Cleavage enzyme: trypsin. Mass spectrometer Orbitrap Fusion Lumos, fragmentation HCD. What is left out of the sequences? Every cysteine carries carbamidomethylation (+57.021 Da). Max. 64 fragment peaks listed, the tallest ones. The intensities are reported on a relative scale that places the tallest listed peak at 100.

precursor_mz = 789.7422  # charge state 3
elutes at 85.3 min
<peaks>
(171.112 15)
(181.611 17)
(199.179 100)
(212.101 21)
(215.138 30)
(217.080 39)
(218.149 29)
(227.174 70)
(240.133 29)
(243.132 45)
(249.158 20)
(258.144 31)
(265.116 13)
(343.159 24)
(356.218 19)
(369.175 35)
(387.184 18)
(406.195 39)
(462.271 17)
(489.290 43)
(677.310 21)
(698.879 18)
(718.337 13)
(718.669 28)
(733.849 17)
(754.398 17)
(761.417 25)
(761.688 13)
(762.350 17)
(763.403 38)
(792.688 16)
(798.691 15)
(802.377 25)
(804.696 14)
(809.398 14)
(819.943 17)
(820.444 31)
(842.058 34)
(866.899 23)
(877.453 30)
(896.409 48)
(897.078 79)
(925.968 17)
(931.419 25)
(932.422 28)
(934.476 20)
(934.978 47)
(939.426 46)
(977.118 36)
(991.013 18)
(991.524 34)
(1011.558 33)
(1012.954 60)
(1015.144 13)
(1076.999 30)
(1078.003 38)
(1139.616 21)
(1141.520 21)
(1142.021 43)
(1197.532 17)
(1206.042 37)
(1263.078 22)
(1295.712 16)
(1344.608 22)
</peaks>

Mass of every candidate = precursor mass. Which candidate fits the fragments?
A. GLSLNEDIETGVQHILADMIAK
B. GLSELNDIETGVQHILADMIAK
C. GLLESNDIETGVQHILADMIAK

B (GLSELNDIETGVQHILADMIAK). Matched b and y ions per candidate: 12 for A, 15 for B and 12 for C.

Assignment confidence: 0.99
Annotation:
- y2, 218.149
- y4, 462.271
- y7, 761.417
- y9, 1011.558
- y10, 1139.616
- y12, 1295.712
- y13(2+), 698.879
- y14(2+), 763.403
- y15(2+), 819.943
- y16(2+), 877.453
- y17(2+), 934.476
- y18(2+), 991.013
- b2, 171.112
- b3, 258.144
- b4, 387.184
- y14-H2O(2+), 754.398
- y17-NH3(2+), 925.968
- b3-H2O, 240.133
- b4-H2O, 369.175
- LND internal, 343.159
- y15(2+)+i, 820.444